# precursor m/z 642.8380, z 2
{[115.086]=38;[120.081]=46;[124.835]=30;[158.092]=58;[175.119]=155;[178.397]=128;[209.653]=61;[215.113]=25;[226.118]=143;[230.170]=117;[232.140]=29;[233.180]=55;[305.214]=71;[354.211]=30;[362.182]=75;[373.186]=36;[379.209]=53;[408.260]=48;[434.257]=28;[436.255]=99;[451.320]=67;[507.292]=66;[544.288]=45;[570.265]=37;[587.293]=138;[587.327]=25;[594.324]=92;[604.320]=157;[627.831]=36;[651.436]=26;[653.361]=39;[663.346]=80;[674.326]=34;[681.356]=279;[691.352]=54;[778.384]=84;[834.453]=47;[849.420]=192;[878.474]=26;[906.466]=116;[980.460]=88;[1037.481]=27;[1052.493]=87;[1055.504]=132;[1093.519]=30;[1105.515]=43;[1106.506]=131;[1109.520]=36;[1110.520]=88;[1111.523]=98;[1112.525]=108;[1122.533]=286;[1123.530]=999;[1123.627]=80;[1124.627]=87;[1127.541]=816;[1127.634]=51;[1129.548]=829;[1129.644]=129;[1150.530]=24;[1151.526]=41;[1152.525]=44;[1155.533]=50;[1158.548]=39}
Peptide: [+304.2071]-MASSPQFGR, high, 99%
Formula: C49[13C]7H90N14[15N]2O16S | Calculated monoisotopic mass: 1283.6617 Da | Cleavages seen: 7 of 8 | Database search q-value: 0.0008 | Protein: Mitochondrial intermembrane space import and assembly protein 40 (MIA40, P36046) | Measured neutral mass: 1283.661 Da | Termini: one end was not made by the enzyme
Ions assigned:
{[115.086]=38 [unknown];[120.081]=46 [F immonium];[124.835]=30 [unknown];[158.092]=58 [y1-NH3];[175.119]=155 [y1];[178.397]=128 [unknown];[209.653]=61 [unknown];[215.113]=25 [y2-NH3];[226.118]=143 [unknown];[230.170]=117 [unknown];[232.140]=29 [y2];[233.180]=55 [unknown];[305.214]=71 [intact tag];[354.211]=30 [unknown];[362.182]=75 [y3-NH3];[373.186]=36 [internal PQF];[379.209]=53 [y3];[408.260]=48 [a1];[434.257]=28 [unknown];[436.255]=99 [b1];[451.320]=67 [unknown];[507.292]=66 [b2];[544.288]=45 [unknown];[570.265]=37 [unknown];[587.293]=138 [y5-NH3];[587.327]=25 [unknown];[594.324]=92 [b3];[604.320]=157 [y5];[627.831]=36 [unknown];[651.436]=26 [unknown];[653.361]=39 [a4];[663.346]=80 [b4-H2O];[674.326]=34 [y6-NH3];[681.356]=279 [b4];[691.352]=54 [y6];[778.384]=84 [y7];[834.453]=47 [unknown];[849.420]=192 [y8];[878.474]=26 [a6];[906.466]=116 [b6];[980.460]=88 [unknown];[1037.481]=27 [unknown];[1052.493]=87 [unknown];[1055.504]=132 [unknown];[1093.519]=30 [unknown];[1105.515]=43 [unknown];[1106.506]=131 [unknown];[1109.520]=36 [unknown];[1110.520]=88 [unknown];[1111.523]=98 [unknown];[1112.525]=108 [unknown];[1122.533]=286 [unknown];[1123.530]=999 [unknown];[1123.627]=80 [unknown];[1124.627]=87 [unknown];[1127.541]=816 [unknown];[1127.634]=51 [unknown];[1129.548]=829 [unknown];[1129.644]=129 [unknown];[1150.530]=24 [unknown];[1151.526]=41 [unknown];[1152.525]=44 [unknown];[1155.533]=50 [unknown];[1158.548]=39 [unknown]}

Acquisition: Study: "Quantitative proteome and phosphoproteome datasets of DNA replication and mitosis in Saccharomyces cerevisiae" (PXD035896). The biological source of the sample is Saccharomyces cerevisiae. Cells harvested by centrifugation, rinsed with 20% TCA, digested, TMT-labelled and multiplexed; proteome and phosphopeptide-enriched fractions analysed on Orbitrap Fusion Lumos and Orbitrap Eclipse. Recorded for this sample: strain: W303; material: cells; genotype: wild type; medium: YEPD (yeast extract, peptone, glucose); method: TMT isobaric labelling. The enzyme used for digestion was trypsin. Tandem mass spectra were obtained by HCD.